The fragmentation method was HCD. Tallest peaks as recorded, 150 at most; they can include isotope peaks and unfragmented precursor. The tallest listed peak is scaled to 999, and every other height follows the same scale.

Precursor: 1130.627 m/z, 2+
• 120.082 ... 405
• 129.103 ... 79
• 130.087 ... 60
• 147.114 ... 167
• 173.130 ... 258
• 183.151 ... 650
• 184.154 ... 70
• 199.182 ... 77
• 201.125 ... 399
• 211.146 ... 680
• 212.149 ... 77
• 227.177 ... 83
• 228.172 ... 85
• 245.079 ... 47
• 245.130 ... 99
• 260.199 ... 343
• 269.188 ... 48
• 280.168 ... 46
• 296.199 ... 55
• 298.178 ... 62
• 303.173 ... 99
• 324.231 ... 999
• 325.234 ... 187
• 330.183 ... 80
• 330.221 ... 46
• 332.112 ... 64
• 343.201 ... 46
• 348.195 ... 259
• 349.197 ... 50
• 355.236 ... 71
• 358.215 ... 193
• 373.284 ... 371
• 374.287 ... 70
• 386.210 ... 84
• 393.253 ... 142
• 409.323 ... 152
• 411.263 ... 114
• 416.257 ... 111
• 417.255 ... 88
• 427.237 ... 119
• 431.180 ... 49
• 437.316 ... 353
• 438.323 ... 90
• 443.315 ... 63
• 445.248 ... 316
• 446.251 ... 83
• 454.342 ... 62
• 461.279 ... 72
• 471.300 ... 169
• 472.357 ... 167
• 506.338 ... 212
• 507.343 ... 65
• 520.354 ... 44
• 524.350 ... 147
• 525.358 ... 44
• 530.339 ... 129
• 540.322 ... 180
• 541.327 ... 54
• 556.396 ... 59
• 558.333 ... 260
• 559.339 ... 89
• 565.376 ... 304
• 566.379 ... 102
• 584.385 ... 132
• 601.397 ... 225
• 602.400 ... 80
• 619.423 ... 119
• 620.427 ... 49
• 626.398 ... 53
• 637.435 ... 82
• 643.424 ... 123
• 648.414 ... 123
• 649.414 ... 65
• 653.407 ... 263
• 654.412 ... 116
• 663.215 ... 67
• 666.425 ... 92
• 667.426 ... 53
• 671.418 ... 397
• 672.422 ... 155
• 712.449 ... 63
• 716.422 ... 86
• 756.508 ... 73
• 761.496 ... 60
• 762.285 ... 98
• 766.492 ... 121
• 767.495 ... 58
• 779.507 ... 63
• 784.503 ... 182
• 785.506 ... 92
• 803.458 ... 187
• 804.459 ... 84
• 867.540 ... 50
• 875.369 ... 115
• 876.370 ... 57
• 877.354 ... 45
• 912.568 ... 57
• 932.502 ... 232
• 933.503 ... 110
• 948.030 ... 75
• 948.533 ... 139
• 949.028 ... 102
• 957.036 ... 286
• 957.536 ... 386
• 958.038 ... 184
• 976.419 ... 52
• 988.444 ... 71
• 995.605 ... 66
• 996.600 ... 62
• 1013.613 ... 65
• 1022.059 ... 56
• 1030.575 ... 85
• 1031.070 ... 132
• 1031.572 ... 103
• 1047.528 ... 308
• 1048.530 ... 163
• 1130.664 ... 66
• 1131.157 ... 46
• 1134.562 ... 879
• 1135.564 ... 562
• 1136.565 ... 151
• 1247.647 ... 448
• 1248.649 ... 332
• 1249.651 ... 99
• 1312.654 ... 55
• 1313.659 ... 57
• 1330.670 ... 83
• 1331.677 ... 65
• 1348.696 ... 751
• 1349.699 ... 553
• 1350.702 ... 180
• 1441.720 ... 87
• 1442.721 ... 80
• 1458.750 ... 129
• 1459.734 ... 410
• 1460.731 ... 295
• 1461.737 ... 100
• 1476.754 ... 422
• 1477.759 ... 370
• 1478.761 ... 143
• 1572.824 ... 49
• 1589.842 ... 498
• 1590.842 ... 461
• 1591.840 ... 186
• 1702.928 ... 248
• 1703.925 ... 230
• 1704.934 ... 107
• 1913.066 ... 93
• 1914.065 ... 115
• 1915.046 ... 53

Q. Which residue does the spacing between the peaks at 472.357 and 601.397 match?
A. Taking the difference yields 129.040, in agreement with glutamate (E), residue mass 129.043.

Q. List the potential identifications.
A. SLFPILLQTLSDESDEVILK - 99%

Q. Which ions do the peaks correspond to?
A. 120.082 imm F; 129.103 y1-18; 130.087 y1-17; 147.114 y1; 173.130 a2; 183.151 int(PI-28); 184.154 int(PI-28) M+1; 199.182 int(IL-28); 201.125 b2; 211.146 int(PI); 212.149 int(PI) M+1; 227.177 int(IL); 245.079 int(DE); 245.130 int(FP); 260.199 y2; 324.231 int(PIL); 325.234 int(PIL) M+1; 330.183 b3-18; 332.112 int(SDE); 343.201 int(LQT); 348.195 b3; 349.197 b3 M+1; 355.236 int(LLQ); 358.215 int(LFP); 373.284 y3; 374.287 y3 M+1; 417.255 a4; 427.237 b4-18; 431.180 int(SDEV); 437.316 int(PILL); 445.248 b4; 446.251 b4 M+1; 454.342 y4-18; 471.300 int(LFPI); 472.357 y4; 530.339 a5; 540.322 b5-18; 541.327 b5-18 M+1; 558.333 b5; 559.339 b5 M+1; 565.376 int(PILLQ); 566.379 int(PILLQ) M+1; 601.397 y5; 602.400 y5 M+1; 643.424 a6; 653.407 b6-18; 654.412 b6-18 M+1; 666.425 int(PILLQT); 667.426 int(PILLQT) M+1; 671.418 b6; 672.422 b6 M+1; 716.422 y6; 756.508 a7; 766.492 b7-18; 767.495 b7-18 M+1; 784.503 b7; 785.506 b7 M+1; 803.458 y7; 804.459 y7 M+1; 912.568 b8; 932.502 y8; 933.503 y8 M+1; 948.030 y17-18^2+; 948.533 y17-18^2+ M+1; 949.028 y17-18^2+ M+2; 957.036 y17^2+; 957.536 y17^2+ M+1; 958.038 y17^2+ M+2; 995.605 b9-18; 1013.613 b9; 1022.059 y18-17^2+; 1030.575 y18^2+; 1031.070 y18^2+ M+1; 1031.572 y18^2+ M+2; 1047.528 y9; 1048.530 y9 M+1; 1134.562 y10; 1135.564 y10 M+1; 1136.565 y10 M+2; 1247.647 y11; 1248.649 y11 M+1; 1249.651 y11 M+2; 1348.696 y12; 1349.699 y12 M+1; 1350.702 y12 M+2; 1458.750 y13-18; 1459.734 y13-17; 1460.731 y13-17 M+1; 1461.737 y13-17 M+2; 1476.754 y13; 1477.759 y13 M+1; 1478.761 y13 M+2; 1572.824 y14-17; 1589.842 y14; 1590.842 y14 M+1; 1591.840 y14 M+2; 1702.928 y15; 1703.925 y15 M+1; 1704.934 y15 M+2; 1913.066 y17; 1914.065 y17 M+1

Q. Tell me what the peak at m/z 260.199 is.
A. You are looking at y2 at m/z 260.199, which corresponds to the last 2 residues (LK), charge 1+.